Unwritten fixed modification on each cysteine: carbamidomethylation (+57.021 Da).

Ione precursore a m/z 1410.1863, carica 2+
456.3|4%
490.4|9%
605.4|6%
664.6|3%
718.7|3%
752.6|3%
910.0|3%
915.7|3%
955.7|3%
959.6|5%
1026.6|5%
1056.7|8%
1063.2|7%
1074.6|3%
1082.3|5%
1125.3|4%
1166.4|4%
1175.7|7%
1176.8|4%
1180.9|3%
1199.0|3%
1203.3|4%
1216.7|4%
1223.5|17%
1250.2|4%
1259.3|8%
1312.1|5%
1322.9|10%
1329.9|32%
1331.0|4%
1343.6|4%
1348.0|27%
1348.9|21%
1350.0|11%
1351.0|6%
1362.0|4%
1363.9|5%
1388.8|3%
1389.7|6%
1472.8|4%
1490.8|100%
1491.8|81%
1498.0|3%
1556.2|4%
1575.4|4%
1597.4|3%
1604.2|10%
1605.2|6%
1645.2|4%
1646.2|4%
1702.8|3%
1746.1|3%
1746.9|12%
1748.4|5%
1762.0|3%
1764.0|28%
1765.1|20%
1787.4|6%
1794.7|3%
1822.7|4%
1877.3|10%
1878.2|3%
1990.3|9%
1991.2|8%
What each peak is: y4+ at 490.4; y5+ at 605.4; y8+ at 959.6; y9+ at 1074.6; y10+ at 1175.7; y11+ at 1322.9; y13+ at 1490.8; y15+ at 1764.0; y22++ at 1223.5; b11+ at 1056.7; b12+ at 1216.7; b13+ at 1329.9; b15+ at 1498.0; b17+ at 1746.1; y13-H2O+ at 1472.8; y15-NH3+ at 1746.9; a10+ at 915.7; y10+ M+1 at 1176.8; b13+ M+1 at 1331.0; y13+ M+1 at 1491.8; y15+ M+1 at 1765.1
Plausible peptides:
* GFVAPSGVDLICIPAFTDIQIDGEER (0.99)
Modifications: only the fixed ones
Elemental formula: C125H195N31O41S
Calculated mass: 2818.3847 Da
Precursor mass error: -9.5 ppm
Protein: Stage V sporulation protein S (spoVS, P45693)
Protein positions: 51-76
Taxon: Bacillus subtilis
Neutral mass: 2818.358 Da
Residues the ladder does not order: G1-A4, P5-I11, P14-A15, I19-I21, G23-R26

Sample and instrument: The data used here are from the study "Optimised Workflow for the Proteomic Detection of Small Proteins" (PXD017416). Organism of origin: Bacillus subtilis subsp. subtilis str. 168. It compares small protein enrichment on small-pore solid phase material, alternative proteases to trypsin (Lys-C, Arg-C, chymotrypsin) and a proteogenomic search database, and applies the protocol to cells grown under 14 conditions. Conditions of this sample: strain: 168 trp+; material: cells (intracellular proteins); extract: Arg-C digest; method: LTQ Orbitrap Elite, CID. Protease used: trypsin. MS/MS fragmentation: CID. Low-resolution MS/MS; allow 0.5 m/z on fragment masses.